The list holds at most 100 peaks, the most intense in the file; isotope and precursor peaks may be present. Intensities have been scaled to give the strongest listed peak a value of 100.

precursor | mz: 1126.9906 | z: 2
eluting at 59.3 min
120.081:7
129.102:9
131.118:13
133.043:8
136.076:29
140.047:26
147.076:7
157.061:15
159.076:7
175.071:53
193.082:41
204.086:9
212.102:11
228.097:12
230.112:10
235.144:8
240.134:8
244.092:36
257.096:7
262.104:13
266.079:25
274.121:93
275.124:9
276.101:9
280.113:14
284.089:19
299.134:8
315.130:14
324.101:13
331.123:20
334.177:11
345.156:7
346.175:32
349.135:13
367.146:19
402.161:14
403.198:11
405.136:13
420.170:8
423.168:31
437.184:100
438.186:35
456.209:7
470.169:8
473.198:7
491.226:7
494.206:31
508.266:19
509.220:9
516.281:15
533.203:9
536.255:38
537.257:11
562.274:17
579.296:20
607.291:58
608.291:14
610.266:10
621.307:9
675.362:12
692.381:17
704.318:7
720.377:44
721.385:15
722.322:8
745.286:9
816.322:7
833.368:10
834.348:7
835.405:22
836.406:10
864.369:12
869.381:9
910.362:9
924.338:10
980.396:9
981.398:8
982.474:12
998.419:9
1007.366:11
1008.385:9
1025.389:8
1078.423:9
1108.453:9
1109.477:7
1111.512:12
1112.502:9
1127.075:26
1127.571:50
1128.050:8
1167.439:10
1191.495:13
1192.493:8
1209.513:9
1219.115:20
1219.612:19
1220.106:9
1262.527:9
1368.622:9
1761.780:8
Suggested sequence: LC[Carbamidomethyl]YVALDFEQEM[Oxidation]QTAASSSS, 99%
Modifications: carbamidomethylation on C2 and oxidation on M12 | Explained intensity: 51% | Bond coverage: 14 of 19 | Measured neutral mass: 2251.967 Da | Order not fixed by the main ion series: L1-C2, Q10-E11, M12-Q13
Fragment ions: 120.081 [immonium F], 133.043 [immonium C(cam)], 136.076 [immonium Y], 175.071 [y2-H2O], 193.082 [y2], 212.102 [internal AAS-H2O], 230.112 [internal AAS], 262.104 [y3-H2O], 274.121 [b2], 275.124 [b2 M+1], 280.113 [y3], 334.177 [internal YVA], 349.135 [y4-H2O], 367.146 [y4], 420.170 [y5-H2O], 423.168 [internal C[Carbamidomethyl]YV], 437.184 [b3], 438.186 [b3 M+1], 494.206 [internal C[Carbamidomethyl]YVA], 509.220 [y6], 533.203 [internal QEM[Oxidation]Q], 536.255 [b4], 537.257 [b4 M+1], 579.296 [a5], 607.291 [b5], 608.291 [b5 M+1], 610.266 [y7], 692.381 [a6], 720.377 [b6], 721.385 [b6 M+1], 835.405 [b7], 836.406 [b7 M+1], 982.474 [b8], 1111.512 [b9], 1368.622 [b11]

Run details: Proteins were subjected to digestion with trypsin. Tandem mass spectra were obtained by HCD.